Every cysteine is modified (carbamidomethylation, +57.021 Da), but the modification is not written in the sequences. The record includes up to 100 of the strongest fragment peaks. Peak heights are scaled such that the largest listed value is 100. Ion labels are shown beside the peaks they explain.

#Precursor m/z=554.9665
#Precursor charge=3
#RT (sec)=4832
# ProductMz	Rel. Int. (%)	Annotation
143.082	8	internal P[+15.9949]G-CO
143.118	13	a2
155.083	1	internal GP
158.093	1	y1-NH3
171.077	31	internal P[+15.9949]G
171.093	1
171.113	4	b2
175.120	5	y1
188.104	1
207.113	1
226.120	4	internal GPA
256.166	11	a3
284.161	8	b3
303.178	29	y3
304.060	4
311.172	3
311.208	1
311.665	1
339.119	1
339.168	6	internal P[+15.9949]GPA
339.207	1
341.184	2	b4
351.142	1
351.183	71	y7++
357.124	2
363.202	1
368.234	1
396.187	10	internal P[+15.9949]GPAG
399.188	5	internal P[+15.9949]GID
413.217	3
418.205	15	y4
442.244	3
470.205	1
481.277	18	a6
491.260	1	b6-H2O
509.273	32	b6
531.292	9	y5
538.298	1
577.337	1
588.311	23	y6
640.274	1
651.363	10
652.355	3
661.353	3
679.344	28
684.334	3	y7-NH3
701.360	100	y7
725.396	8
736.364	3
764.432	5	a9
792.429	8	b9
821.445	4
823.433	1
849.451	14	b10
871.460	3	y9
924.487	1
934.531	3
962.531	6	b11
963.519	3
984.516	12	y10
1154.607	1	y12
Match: GLP[+15.9949]GPAGLP[+15.9949]GIP[+15.9949]GIDGAR
Confidence: 0.90
Mods: oxidation on P3, oxidation on P9 and oxidation on P12; Elemental formula: C72H119N21O24; Calculated monoisotopic mass: 1661.8737 Da; Share of listed intensity explained: 82%; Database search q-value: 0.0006; Protein: Collagen type V alpha 3 chain (Col5a3, Q9JLI2)

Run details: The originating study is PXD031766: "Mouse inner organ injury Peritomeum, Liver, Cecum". The sample analysed here came from Mus musculus. Experimental condition: strain: C57BL/6J; genotype: wild type; material: peritoneum; site: original labeled patch; treatment: surface matrix labeling with NHS-biotin and distant injury; time: 24 hours post injury; extract: streptavidin pulldown of biotin-labeled matrix. Proteolytic enzyme: trypsin. For these measurements the instrument was Q Exactive HF and fragmentation was done by HCD.